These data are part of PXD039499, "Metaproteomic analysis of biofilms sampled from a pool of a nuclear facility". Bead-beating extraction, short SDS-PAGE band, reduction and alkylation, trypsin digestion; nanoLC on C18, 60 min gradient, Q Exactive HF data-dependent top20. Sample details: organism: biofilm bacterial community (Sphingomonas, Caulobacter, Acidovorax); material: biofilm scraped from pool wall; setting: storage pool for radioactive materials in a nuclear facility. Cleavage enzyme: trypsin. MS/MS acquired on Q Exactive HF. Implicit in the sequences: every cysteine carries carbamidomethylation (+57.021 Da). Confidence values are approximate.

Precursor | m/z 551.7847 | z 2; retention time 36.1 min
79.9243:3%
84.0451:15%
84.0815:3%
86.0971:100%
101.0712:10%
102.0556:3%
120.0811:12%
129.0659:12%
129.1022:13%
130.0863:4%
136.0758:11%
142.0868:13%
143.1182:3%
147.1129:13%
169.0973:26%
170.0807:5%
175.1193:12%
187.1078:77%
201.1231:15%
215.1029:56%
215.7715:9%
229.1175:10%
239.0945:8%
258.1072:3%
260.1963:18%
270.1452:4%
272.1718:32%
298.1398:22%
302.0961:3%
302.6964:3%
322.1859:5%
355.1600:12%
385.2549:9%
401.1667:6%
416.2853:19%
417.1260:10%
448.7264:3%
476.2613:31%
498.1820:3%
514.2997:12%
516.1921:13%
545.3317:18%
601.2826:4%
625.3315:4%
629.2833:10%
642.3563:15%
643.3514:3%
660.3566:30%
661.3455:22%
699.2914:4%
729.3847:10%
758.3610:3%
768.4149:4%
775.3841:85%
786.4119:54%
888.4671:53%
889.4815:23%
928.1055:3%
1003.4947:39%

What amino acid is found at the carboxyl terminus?
It is lysine (K).

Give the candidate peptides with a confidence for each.
VDIDDEGVIK [secure]

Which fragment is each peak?
147.1129,y1
260.1963,y2
416.2853,y4
545.3317,y5
660.3566,y6
775.3841,y7
888.4671,y8
1003.4947,y9
215.1029,b2
129.1022,y1-H2O
130.0863,y1-NH3
758.3610,y7-NH3
187.1078,a2
201.1231,int. DI-CO
229.1175,int. DI
302.0961,int. DEG
401.1667,int. DEGV
417.1260,int. DDEG
84.0451,E-H2O immonium
84.0815,K-NH3 immonium
86.0971,L/I immonium
102.0556,E immonium

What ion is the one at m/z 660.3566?
Identity of m/z 660.3566: y6 - the last 6 residues (DEGVIK), charge 1+.

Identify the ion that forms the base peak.
It is L/I immonium at m/z 86.0971: the immonium ion of leucine or isoleucine.

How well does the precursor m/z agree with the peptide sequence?
Since the calculated m/z is 551.7850, the error works out to -0.5 ppm.